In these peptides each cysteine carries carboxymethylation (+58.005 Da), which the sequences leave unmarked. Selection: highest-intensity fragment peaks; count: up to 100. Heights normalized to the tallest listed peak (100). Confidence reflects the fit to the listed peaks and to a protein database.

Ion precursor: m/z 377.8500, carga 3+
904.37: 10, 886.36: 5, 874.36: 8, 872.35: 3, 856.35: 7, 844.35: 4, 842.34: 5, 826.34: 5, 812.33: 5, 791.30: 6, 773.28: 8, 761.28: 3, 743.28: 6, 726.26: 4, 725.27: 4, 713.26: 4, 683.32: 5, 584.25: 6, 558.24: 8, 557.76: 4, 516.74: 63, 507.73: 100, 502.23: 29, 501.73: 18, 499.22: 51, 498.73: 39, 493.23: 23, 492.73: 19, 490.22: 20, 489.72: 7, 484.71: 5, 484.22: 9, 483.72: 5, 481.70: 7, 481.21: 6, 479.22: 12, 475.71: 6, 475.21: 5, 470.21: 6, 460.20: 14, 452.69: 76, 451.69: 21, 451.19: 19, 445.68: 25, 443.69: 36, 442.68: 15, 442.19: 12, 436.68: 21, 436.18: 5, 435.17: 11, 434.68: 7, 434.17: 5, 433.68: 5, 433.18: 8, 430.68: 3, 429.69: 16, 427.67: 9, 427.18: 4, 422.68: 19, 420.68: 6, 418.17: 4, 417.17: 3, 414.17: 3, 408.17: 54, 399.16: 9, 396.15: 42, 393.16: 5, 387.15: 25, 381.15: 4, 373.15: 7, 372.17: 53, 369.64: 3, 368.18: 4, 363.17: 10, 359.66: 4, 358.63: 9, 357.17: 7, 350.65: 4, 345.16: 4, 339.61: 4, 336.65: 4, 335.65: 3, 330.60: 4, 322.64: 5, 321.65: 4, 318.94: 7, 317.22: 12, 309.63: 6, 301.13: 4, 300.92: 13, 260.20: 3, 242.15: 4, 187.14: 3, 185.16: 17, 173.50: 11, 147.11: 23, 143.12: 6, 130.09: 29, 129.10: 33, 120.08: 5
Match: VLQSFSDGLK and a calcium ion in place of two protons (+37.947 Da), position not fixed by the fragments
Probability: 0.90
Neutral mass: 1130.528 Da
Fragment assignments:
| m/z | ion |
|---|---|
| 120.08 | Imm-F |
| 129.10 | y1-H2O |
| 130.09 | y1-NH3 |
| 147.11 | y1 |
| 185.16 | a2 |
| 260.20 | y2 |
| 317.22 | y3 |
| 363.17 | internal QSF |
| 372.17 | parent-NH3^3 |
| 451.19 | y8-H2O^2 |
| 451.69 | y8-NH3^2 |
| 460.20 | y8^2 |
| 507.73 | y9-H2O^2 |
| 516.74 | y9^2 |
| 844.35 | a8 |
| 872.35 | b8 |

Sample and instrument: Organism: Sus scrofa. Recorded for this sample: material: vocal fold; treatment: native (not decellularized). Digestion: trypsin. Which instrument? Orbitrap Fusion.